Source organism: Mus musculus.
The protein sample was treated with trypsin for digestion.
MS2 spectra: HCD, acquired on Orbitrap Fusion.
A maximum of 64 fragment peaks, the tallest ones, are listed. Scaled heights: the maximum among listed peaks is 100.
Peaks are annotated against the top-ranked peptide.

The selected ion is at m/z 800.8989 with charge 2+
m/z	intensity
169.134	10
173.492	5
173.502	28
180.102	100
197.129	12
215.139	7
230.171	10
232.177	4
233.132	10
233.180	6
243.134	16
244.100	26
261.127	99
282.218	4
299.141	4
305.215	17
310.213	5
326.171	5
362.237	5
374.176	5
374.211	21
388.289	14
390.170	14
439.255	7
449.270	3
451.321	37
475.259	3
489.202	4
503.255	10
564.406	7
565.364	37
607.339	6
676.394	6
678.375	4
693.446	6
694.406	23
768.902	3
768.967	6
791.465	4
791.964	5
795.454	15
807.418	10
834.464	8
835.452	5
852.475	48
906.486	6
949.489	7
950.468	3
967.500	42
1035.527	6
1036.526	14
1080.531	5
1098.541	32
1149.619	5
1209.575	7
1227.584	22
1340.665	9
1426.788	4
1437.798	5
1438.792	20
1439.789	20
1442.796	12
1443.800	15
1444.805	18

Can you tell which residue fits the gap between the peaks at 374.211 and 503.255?
The residue matching the gap of 129.044 is glutamate (E), residue mass 129.043.

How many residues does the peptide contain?
Its length is 11 residues.

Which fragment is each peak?
261.127 = b(2), 852.475 = y(5), 967.500 = y(6), 451.321 = y(1), 565.364 = y(2), 1098.541 = y(7), 694.406 = y(3), 1227.584 = y(8), 374.211 = b(3), 305.215 = whole tag, 243.134 = int(IE), 795.454 = y(4), 390.170 = int(M(ox)IE), 197.129 = b(2)-CH4SO, 233.132 = a(2), 503.255 = b(4), 1340.665 = y(9), 834.464 = y(5)-H2O, 1209.575 = y(8)-H2O, 949.489 = y(6)-H2O, 215.139 = int(IE-CO), 439.255 = b(4)-CH4SO, 676.394 = y(3)-H2O, 310.213 = b(3)-CH4SO, 1080.531 = y(7)-H2O, 374.176 = int(IEM), 835.452 = y(5)-NH3, 489.202 = int(IEMD), 768.902 = p-CH4SO^2+, 950.468 = y(6)-NH3, 475.259 = a(4)

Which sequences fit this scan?
1. LM(ox)IEMDGTENK(tmtpro) - high